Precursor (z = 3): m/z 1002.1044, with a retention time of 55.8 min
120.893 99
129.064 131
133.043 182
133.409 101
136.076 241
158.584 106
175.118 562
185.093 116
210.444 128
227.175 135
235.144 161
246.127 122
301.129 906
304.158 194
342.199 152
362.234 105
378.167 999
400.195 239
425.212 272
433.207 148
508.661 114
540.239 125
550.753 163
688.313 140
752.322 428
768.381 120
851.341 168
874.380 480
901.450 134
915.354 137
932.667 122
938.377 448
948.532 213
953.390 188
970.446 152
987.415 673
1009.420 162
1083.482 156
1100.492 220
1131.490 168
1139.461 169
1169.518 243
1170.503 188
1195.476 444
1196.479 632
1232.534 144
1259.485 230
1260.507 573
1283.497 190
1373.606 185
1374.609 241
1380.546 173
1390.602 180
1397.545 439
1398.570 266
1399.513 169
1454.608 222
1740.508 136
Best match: YHVEAGTDNLC[Carbamidomethyl]ILGTTGEASSM[Oxidation]TM[Oxidation]EER
Probability: 0.90
Chemical formula: C121H194N34O49S3; Error: +0.6 ppm; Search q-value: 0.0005; Species: Phaeodactylum tricornutum; Neutral mass: 3003.291 Da; Stretches of unproven order: Y1-H2, E4-N9, L13-T16, G17-S20, S21-M24
Fragment annotation: 133.043: immonium C(cam), 136.076: immonium Y, 175.118: y1, 301.129: b2, 304.158: y2, 400.195: b3, 433.207: y3, 550.753: b10²⁺, 915.354: y7, 987.415: b9, 1009.420: y9-CH4SO, 1083.482: b10-NH3, 1100.492: b10, 1232.534: a11, 1259.485: y11, 1260.507: b11, 1373.606: b12, 1374.609: b12+i, 1454.608: y14-CH4SO

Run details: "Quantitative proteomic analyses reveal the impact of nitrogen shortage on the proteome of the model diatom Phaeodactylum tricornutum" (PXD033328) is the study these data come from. organism=Phaeodactylum tricornutum. Sample conditions: strain: Pt1 CCMP2561; material: cells; time: 7 days. Digestion of the proteins employed trypsin. Tandem mass spectra were obtained on Q Exactive HF by means of HCD fragmentation.